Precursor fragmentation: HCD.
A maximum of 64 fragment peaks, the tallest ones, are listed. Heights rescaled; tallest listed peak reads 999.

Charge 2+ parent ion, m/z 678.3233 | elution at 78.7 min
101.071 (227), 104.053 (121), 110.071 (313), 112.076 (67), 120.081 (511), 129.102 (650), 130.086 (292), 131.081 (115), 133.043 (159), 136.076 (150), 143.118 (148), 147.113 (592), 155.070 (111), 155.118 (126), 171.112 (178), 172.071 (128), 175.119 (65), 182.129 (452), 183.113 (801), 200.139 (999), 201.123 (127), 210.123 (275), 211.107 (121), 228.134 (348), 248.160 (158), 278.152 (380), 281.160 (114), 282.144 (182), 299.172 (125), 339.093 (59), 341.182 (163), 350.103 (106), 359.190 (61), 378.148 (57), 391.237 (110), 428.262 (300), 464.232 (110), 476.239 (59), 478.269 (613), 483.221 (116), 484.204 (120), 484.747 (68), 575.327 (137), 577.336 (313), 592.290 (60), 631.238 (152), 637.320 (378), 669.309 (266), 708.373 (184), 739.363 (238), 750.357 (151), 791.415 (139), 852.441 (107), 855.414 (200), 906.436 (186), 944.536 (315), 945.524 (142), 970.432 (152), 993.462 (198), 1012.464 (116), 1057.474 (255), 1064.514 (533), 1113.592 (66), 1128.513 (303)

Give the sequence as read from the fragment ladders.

Precursor m/z = 678.3233, charge = 2+, neutral mass = 1354.632 Da.

Take water plus a proton (19.018) as the start and read the y series from the C-terminus:
y1 147.113: +128.095 = K
y2 278.152: +131.039 = M
y3 391.237: +113.085 = L/I
y4 478.269: +87.032 = S
y5 577.336: +99.067 = V
y6 708.373: +131.037 = M
y7 855.414: +147.041 = M(+15.99)
y8 970.432: +115.018 = D
y9 1057.474: +87.042 = S
y10 1128.513: +71.039 = A
From the last y ion to the intact peptide (MH+): 227.13 = perhaps A + R, or L/I + N, or Q + V (order unknown)

b series, read from the N-terminus, beginning at a proton (1.007):
b2 228.134: +227.127 = perhaps A + R, or L/I + N, or Q + V (order unknown)
b3 299.172: +71.038 = A

Combined: (227.127 Da)ASDM[Oxidation]MVSLMK. These steps give only the mass of each gap. Read L as L or I.

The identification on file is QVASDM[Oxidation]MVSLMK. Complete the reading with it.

QV accounts for the 227.127 gap (calc. 227.127).
Calculated mass 1354.629 Da; observed 1354.632 Da.

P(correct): 98%
Peak annotations:
a1 101.071
imm. M 104.053
y1-H2O 129.102
y1-NH3 130.086
VA-CO internal 143.118
y1 147.113
VA internal 171.112
SL-H2O internal 183.113
a2 200.139
SL internal 201.123
b2-H2O 210.123
b2-NH3 211.107
b2 228.134
y2 278.152
b3-H2O 281.160
b3-NH3 282.144
b3 299.172
SDM[Oxidation] internal 350.103
M[Oxidation]MV internal 378.148
y3 391.237
y4 478.269
b5-H2O 483.221
b5-NH3 484.204
y5 577.336
b6-NH3 631.238
parent-H2O++ 669.309
y6 708.373
y7-CH4SO 791.415
y7 855.414
y8-CH4SO 906.436
y8 970.432
y9 1057.474
y10-CH4SO 1064.514
y10 1128.513
Probable second peptide in the scan: NGSDC[Carbamidomethyl]PDKFC[Carbamidomethyl]LFQSETK [z=3] - b2 172.071, y2 248.160, y4 464.232, y5 592.290, y6 739.363, y7 852.441